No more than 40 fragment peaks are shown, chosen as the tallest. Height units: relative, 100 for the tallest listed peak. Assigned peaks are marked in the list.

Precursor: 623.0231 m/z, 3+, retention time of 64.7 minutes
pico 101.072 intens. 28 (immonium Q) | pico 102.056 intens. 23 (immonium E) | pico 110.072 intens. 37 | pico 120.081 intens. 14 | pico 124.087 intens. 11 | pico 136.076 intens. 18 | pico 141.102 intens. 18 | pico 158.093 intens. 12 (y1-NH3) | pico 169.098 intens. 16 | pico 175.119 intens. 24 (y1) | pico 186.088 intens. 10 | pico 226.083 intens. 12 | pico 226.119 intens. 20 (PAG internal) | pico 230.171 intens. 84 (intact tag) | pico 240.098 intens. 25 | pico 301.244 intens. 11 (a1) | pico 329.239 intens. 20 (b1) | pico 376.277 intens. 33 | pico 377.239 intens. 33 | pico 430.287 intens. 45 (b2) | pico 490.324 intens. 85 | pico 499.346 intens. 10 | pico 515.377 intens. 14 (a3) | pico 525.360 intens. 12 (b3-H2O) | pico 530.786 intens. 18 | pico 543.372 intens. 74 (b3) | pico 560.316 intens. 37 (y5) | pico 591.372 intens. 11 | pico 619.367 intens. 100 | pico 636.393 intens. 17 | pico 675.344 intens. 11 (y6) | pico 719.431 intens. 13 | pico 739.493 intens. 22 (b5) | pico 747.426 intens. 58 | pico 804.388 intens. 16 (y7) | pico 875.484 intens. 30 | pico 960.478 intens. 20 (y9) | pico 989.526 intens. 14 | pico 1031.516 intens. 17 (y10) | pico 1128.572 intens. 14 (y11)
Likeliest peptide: (tmt)-VTIPVPAGVEDGQTVR (confidence 0.99)
Formula: C79[13C]4H140N21[15N]O26 | Error: +3.3 ppm | Matched intensity: 46% | Protein match: DnaJ homolog subfamily A member 3, mitochondrial (Dnaja3, Q99M87) | Location: 304-319 | Protein's organism: Mus musculus | Residues the ladder does not order: P4-V5, G8-V9, G12-V15

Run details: The sample was prepared from Mus musculus. Conditions of this sample: material: skeletal muscle. Proteolysis was carried out with trypsin. Note that the instrument was Q Exactive HF.